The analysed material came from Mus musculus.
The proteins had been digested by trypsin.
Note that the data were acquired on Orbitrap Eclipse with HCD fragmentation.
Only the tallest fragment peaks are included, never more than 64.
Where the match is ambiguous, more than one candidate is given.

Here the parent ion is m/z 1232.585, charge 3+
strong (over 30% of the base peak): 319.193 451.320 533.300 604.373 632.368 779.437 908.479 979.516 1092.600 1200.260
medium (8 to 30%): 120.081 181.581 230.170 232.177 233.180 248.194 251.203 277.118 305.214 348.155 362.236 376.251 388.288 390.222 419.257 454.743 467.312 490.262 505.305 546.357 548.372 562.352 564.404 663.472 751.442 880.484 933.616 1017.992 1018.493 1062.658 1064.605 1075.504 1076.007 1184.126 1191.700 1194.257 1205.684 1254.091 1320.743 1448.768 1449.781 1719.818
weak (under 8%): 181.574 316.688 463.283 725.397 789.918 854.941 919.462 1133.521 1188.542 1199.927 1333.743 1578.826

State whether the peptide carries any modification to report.
Yes. Mods: a TMTpro tag on the N-terminus, phosphorylation on S13 and a TMTpro tag on K26.

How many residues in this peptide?
Peptide length = 26 residues.

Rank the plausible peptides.
#1 (tmtpro)-GGNVFEALIQDDS(ph)EEEEEEEENRVLK(tmtpro) (99%)

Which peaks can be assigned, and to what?
- b4, 632.368
- b7, 979.516
- b6, 908.479
- b3, 533.300
- b8, 1092.600
- y1, 451.320
- b5, 779.437
- a4, 604.373
- cleaved tag, 305.214
- b9, 1205.684
- y15-98^2+ M+1, 1076.007
- y2, 564.404
- Imm-F, 120.081
- b1, 362.236
- internal FE, 277.118
- y14-98^2+ M+1, 1018.493
- y5, 933.616
- y9, 1449.781
- y15-98^2+, 1075.504
- internal FEA, 348.155
- y3, 663.472
- a6, 880.484
- y8, 1320.743
- y5^2+, 467.312
- y14-98^2+, 1017.992
- a8, 1064.605
- a3, 505.305
- b2, 419.257
- y6, 1062.658
- a5, 751.442
- y7, 1191.700
- b11, 1448.768
- y10, 1578.826
- y9^2+, 725.397
- b10, 1333.743
- precursor-98^3+, 1199.927
- y10^2+, 789.918

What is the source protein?
ATP-binding cassette sub-family F member 1 (Abcf1, Q6P542), residues 126 to 151.

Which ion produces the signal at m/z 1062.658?
For m/z 1062.658, the assignment is y6: the last 6 residues (ENRVLK), charge 1+.